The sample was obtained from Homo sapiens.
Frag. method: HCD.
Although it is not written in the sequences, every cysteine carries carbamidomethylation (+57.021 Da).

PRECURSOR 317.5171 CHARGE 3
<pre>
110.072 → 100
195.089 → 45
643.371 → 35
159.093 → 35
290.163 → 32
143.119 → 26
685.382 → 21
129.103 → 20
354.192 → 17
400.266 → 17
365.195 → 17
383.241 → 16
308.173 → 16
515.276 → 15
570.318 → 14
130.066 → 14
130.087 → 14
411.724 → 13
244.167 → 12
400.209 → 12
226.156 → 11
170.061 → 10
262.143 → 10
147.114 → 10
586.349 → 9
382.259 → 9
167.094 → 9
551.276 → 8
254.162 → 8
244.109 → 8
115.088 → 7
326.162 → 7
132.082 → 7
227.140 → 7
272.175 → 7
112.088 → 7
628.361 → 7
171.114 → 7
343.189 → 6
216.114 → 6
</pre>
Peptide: HGLGWRPK
Certainty: 99%
Modifications: none
Calculated mass: 949.5246 Da
Species: Homo sapiens
Observed mass: 949.529 Da
Residues the ladder does not order: H1-G2
Labelled peaks: {"147.11": "y1", "244.17": "y2", "400.27": "y3", "586.35": "y4", "643.37": "y5", "195.09": "b2", "308.17": "b3", "365.20": "b4", "551.28": "b5", "354.19": "b6^2", "129.10": "y1-H2O", "130.09": "y1-NH3", "226.16": "y2-H2O", "227.14": "y2-NH3", "382.26": "y3-H2O", "383.24": "y3-NH3", "290.16": "b3-H2O", "167.09": "a2", "143.12": "int. GL-CO", "171.11": "int. GL", "216.11": "int. GW-CO", "244.11": "int. GW", "254.16": "int. RP", "343.19": "int. WR", "400.21": "int. GWR", "110.07": "immonium H", "112.09": "immonium R-NH3", "159.09": "immonium W"}